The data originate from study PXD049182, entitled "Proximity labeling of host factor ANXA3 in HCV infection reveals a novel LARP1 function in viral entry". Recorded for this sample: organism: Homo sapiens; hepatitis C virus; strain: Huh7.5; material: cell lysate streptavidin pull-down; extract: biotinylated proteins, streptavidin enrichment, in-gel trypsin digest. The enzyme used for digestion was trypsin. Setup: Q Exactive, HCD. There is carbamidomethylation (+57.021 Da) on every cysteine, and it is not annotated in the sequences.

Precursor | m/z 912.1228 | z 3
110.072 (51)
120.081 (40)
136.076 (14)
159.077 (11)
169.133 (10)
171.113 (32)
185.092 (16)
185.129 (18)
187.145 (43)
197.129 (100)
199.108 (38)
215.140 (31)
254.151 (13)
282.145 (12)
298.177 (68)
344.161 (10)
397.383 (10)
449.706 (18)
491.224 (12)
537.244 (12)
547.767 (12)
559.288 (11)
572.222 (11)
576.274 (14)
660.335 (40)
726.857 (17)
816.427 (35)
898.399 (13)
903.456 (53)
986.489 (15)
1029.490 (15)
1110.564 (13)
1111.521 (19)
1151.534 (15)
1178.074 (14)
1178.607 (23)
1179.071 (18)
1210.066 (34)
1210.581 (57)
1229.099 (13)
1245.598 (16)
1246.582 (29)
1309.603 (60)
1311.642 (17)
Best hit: LTTPTYGDLNHLVSATM[Oxidation]SGVTTCLR[Label:13C(6)15N(4)]
P(correct): 90%
Modified residues: oxidation on M17 and a heavy SILAC label on R25
Formula: C109[13C]6H190N28[15N]4O40S2
Calculated mass: 2733.3341 Da
Precursor error: +4.5 ppm
Matched intensity: 63%
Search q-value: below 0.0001
Observed mass: 2733.347 Da
Peaks accounted for:
110.072,Imm-H
136.076,Imm-Y
159.077,int SA
171.113,int TP-28
185.129,y(1)
187.145,a(2)
197.129,b(2)-18
199.108,int TP
215.140,b(2)
298.177,b(3)-18
559.288,y(4)
576.274,y(10)(2+)
660.335,y(5)
816.427,y(7)
903.456,y(8)
986.489,y(9)-64
1029.490,y(19)(2+)
1151.534,y(10)
1178.074,y(22)-64(2+)
1210.066,y(22)(2+)
1309.603,y(12)